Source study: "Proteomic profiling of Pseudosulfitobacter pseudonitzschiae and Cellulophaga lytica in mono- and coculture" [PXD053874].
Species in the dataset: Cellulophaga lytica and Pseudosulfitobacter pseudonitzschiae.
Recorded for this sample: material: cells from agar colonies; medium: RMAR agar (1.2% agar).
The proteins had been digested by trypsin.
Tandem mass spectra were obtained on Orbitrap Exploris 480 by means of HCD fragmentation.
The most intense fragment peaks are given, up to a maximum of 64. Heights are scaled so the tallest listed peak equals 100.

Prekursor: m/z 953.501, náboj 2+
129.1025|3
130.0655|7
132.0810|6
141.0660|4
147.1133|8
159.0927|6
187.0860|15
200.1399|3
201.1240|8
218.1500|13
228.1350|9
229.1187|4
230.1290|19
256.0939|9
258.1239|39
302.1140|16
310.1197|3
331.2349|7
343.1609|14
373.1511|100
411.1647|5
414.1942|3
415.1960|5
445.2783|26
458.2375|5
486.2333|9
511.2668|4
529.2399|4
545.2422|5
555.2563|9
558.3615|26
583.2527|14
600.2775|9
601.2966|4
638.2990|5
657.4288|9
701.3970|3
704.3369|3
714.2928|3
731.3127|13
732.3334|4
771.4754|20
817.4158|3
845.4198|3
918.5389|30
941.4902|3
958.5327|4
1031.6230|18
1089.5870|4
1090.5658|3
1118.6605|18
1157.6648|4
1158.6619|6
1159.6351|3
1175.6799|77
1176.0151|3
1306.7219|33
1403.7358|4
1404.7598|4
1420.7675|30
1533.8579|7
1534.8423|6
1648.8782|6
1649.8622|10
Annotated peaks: 147.1133 = y1; 218.1500 = y2; 331.2349 = y3; 445.2783 = y4; 558.3615 = y5; 657.4288 = y6; 771.4754 = y7; 918.5389 = y8; 1031.6230 = y9; 1118.6605 = y10; 1175.6799 = y11; 1306.7219 = y12; 1420.7675 = y13; 1533.8579 = y14; 1648.8782 = y15; 258.1239 = b2; 373.1511 = b3; 486.2333 = b4; 600.2775 = b5; 731.3127 = b6; 129.1025 = y1-H2O; 200.1399 = y2-H2O; 201.1240 = y2-NH3; 1157.6648 = y11-H2O; 1158.6619 = y11-NH3; 1403.7358 = y13-NH3; 583.2527 = b5-NH3; 714.2928 = b6-NH3; 230.1290 = a2; 458.2375 = a4; 228.1350 = internal LN; 229.1187 = internal DL; 302.1140 = internal WD; 343.1609 = internal DLN; 415.1960 = internal WDL; 529.2399 = internal WDLN; 159.0927 = W immonium
Top candidate: AWDLNMGSLFNVLNLAK
Estimated probability: 0.99
Modified residues: none; Monoisotopic mass: 1904.9819 Da; Matched intensity: 82%; Backbone bonds with an ion: 15 of 16; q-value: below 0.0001; Species: Cellulophaga lytica; Neutral mass: 1904.987 Da